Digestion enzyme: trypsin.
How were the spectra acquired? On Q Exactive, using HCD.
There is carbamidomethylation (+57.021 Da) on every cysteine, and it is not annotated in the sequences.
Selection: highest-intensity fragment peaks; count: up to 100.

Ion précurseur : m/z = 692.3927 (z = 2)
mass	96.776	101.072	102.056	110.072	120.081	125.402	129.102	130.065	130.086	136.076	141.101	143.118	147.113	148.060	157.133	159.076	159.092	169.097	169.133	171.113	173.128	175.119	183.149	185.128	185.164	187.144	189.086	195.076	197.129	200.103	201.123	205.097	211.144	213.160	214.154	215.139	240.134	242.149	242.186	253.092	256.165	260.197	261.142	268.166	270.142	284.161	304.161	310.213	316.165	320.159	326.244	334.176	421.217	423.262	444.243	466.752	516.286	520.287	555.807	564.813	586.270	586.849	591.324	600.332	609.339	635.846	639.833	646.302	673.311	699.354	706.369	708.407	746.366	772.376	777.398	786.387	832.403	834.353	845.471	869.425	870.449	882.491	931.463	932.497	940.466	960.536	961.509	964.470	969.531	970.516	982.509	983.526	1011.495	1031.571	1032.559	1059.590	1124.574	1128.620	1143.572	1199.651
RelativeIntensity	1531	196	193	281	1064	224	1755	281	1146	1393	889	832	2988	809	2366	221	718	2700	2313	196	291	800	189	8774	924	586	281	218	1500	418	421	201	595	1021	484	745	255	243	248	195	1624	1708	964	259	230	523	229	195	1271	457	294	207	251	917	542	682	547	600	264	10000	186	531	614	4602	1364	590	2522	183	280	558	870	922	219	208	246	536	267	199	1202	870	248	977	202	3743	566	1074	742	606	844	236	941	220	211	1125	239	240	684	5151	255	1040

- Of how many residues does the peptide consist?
  12 residues long.

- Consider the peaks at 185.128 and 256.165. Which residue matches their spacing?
  The spacing comes out at 71.037. That corresponds to alanine (A), residue mass 71.037.

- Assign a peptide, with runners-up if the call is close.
  * LAAPVSHVWYLK | 0.99

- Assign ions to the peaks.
  y1 = 147.113, y2 = 260.197, y3 = 423.262, y4 = 609.339, y5 = 708.407, y6 = 845.471, y7 = 932.497, y7 2+ = 466.752, y8 = 1031.571, y8 2+ = 516.286, y9 = 1128.620, y9 2+ = 564.813, y10 = 1199.651, y10 2+ = 600.332, y11 2+ = 635.846, b2 = 185.128, b3 = 256.165, y1-H2O = 129.102, y1-NH3 = 130.086, y2-H2O = 242.186, y9-H2O 2+ = 555.807, y10-H2O 2+ = 591.324, a2 = 157.133, int(AP-CO) = 141.101, int(AP) = 169.097, int(PV-CO) = 169.133, int(PV) = 197.129, int(AAP) = 240.134, int(APV) = 268.166, int(PVS) = 284.161, int(PVSH) = 421.217, int(PVSHV) = 520.287, int(PVSHVW) = 706.369, Imm-H = 110.072, Imm-Y = 136.076, Imm-W = 159.092